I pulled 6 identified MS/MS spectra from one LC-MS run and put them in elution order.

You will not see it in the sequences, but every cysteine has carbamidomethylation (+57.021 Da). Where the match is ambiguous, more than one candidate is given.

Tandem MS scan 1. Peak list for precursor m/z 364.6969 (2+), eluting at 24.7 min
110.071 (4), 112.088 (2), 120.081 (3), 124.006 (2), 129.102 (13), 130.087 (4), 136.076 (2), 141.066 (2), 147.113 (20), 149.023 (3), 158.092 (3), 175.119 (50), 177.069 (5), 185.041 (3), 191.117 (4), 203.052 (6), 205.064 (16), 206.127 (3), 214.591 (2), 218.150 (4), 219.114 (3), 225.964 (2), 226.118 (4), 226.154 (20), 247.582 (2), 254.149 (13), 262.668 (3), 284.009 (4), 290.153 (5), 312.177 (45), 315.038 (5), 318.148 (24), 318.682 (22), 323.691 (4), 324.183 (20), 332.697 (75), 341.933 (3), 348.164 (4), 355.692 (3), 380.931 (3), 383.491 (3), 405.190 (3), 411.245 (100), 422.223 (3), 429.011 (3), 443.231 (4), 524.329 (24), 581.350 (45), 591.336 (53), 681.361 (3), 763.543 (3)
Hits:
1. M(ox)GIVHR | 0.99
Matched intensity: 64%
Residues the ladder does not order: none
Fragment annotation:
110.071 → imm H
112.088 → imm R-NH3
141.066 → b2-CH4SO
158.092 → y1-NH3
175.119 → y1
177.069 → a2
205.064 → b2
254.149 → b3-CH4SO
262.668 → y4++
290.153 → a3
312.177 → y2
318.148 → b3
332.697 → precursor-CH4SO++
355.692 → precursor-H2O++
411.245 → y3
524.329 → y4
581.350 → y5

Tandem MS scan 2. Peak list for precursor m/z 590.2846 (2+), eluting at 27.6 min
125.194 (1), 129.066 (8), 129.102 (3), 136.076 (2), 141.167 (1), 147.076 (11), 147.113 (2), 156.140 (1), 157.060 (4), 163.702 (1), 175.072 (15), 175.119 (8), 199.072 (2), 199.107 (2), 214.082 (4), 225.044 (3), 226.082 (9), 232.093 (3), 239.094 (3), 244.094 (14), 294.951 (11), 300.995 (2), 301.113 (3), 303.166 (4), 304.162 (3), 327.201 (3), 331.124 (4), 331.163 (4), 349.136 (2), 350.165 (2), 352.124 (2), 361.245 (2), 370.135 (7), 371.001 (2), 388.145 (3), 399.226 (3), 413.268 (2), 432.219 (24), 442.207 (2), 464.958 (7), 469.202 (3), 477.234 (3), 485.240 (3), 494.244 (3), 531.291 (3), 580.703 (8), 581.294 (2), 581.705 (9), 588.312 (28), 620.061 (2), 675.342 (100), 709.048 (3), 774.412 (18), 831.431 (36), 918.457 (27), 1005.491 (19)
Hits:
1. SSSSGVSGVGAER | 0.99
Matched intensity: 74%
Residues the ladder does not order: G10-A11
Fragment annotation:
129.066 → int GA
147.076 → a2
157.060 → b2-H2O
175.072 → b2
175.119 → y1
214.082 → int SSG-H2O
232.093 → int SSG
244.094 → b3-H2O
304.162 → y2
331.124 → b4-H2O
331.163 → int SSGV
349.136 → b4
388.145 → b5-H2O
432.219 → y4
494.244 → y11-H2O++
531.291 → y5
588.312 → y6
675.342 → y7
774.412 → y8
831.431 → y9
918.457 → y10
1005.491 → y11

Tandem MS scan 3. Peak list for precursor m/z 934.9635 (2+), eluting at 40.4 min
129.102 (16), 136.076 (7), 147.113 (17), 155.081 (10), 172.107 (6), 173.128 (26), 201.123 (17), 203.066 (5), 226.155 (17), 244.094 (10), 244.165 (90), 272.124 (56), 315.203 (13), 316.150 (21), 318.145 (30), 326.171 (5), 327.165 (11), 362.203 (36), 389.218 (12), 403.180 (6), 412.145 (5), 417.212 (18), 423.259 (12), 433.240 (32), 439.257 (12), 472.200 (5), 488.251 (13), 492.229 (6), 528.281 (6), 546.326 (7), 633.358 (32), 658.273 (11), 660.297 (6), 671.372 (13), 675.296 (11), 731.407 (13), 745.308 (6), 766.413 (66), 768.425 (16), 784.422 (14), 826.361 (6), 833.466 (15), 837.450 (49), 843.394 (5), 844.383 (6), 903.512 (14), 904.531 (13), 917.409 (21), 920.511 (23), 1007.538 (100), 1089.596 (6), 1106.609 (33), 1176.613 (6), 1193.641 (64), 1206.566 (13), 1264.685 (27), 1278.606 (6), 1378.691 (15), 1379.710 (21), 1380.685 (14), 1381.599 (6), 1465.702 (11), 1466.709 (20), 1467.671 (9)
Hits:
1. SLDSSNASVSSSLSLASQK isolated at M+1 | 0.85
Matched intensity: 43%
Residues the ladder does not order: S1-L2, S5-N6, S12-L13, S17-Q18
Fragment annotation:
129.102 → y1-H2O
147.113 → y1
173.128 → a2
201.123 → b2
203.066 → int DS
316.150 → b3
362.203 → y3
403.180 → b4
433.240 → y4
472.200 → b5-H2O
546.326 → y5
633.358 → y6
658.273 → b7-NH3
675.296 → b7
745.308 → b8-NH3
833.466 → y8
843.394 → b9-H2O
920.511 → y9
1007.538 → y10
1106.609 → y11
1176.613 → y12-NH3
1193.641 → y12
1264.685 → y13

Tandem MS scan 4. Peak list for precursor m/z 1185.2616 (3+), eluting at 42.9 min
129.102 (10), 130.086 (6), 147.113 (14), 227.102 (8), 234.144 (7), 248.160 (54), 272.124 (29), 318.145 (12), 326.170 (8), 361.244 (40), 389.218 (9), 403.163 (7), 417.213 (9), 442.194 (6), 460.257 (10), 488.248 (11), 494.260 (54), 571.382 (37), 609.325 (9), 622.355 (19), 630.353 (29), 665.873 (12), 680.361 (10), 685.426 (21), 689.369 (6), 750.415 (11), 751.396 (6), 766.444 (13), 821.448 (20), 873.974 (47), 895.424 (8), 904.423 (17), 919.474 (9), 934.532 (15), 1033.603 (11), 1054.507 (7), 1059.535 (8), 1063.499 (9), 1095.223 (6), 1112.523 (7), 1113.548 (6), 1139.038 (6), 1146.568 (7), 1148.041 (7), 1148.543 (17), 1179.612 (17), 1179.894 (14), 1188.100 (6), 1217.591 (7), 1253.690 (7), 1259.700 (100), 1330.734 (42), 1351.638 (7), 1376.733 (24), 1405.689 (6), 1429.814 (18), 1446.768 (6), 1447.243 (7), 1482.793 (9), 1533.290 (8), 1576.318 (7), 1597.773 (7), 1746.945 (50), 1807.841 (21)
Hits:
1. GLSKM(ox)EDPGSVLSTACGTPGYVAPEVLAQKPYSK | 0.90
Matched intensity: 56%
Residues the ladder does not order: G1-T18, P19-Y21, P24-E25, P31-Y32
Fragment annotation:
129.102 → y1-H2O
130.086 → y1-NH3
147.113 → y1
227.102 → int PE
234.144 → y2
318.145 → int PGY
326.170 → int PEV
389.218 → int KPY
417.213 → int PGYV
488.248 → int PGYVA
494.260 → y4
622.355 → y5
630.353 → y11++
665.873 → y12++
750.415 → y6
821.448 → y7
873.974 → y16++
904.423 → b18++
934.532 → y8
1033.603 → y9
1059.535 → y20-H2O++
1112.523 → b22++
1139.038 → b23-H2O++
1148.041 → b23++
1148.543 → b23++ isotope
1259.700 → y11
1330.734 → y12
1429.814 → y13
1746.945 → y16

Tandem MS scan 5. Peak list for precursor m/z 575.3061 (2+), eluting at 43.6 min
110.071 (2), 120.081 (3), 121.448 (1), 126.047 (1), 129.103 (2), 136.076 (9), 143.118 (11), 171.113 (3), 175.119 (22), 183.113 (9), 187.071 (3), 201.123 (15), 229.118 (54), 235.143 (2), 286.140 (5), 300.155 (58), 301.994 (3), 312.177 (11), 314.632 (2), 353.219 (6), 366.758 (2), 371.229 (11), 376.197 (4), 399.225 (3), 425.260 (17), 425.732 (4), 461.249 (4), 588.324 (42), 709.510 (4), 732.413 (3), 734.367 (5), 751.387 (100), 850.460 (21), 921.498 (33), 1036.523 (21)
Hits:
1. LDAVYYLHR | 0.99
Matched intensity: 92%
Residues the ladder does not order: none
Fragment annotation:
110.071 → imm H
136.076 → imm Y
143.118 → int AV-CO
171.113 → int AV
175.119 → y1
187.071 → int DA
201.123 → a2
229.118 → b2
286.140 → int DAV
300.155 → b3
312.177 → y2
371.229 → a4
376.197 → y5++
399.225 → b4
425.260 → y3
425.732 → y6++
461.249 → y7++
588.324 → y4
734.367 → y5-NH3
751.387 → y5
850.460 → y6
921.498 → y7
1036.523 → y8

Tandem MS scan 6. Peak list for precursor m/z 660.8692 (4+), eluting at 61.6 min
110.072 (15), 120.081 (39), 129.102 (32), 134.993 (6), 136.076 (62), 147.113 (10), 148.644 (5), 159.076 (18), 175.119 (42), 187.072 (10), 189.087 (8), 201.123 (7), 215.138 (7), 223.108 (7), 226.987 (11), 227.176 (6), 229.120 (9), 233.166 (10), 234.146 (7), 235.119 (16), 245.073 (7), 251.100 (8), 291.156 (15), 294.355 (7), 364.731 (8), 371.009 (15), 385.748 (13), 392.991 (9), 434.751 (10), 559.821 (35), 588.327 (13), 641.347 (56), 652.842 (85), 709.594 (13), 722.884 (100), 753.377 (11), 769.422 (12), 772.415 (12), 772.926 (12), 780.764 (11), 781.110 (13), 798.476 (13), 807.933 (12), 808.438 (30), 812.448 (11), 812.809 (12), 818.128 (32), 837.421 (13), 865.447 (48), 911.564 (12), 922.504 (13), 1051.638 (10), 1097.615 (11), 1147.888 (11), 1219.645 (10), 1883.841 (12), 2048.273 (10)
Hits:
1. STLIRQVLDAVYYLHRMGIVHR | 0.90
Matched intensity: 48%
Residues the ladder does not order: S1-T2, L3-V7, L14-H15, R16-H21
Fragment annotation:
110.072 → imm H
136.076 → imm Y
159.076 → int DA-CO
175.119 → y1
187.072 → int DA
189.087 → b2
215.138 → int TL
227.176 → int LI
434.751 → y7++
559.821 → y9++
641.347 → y10++
722.884 → y11++
772.415 → y12++
798.476 → b7
807.933 → y13++
818.128 → y20+++
865.447 → y14++
911.564 → b8
1097.615 → b10

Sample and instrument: The sample analysed here came from Homo sapiens. Peptides were fragmented with HCD.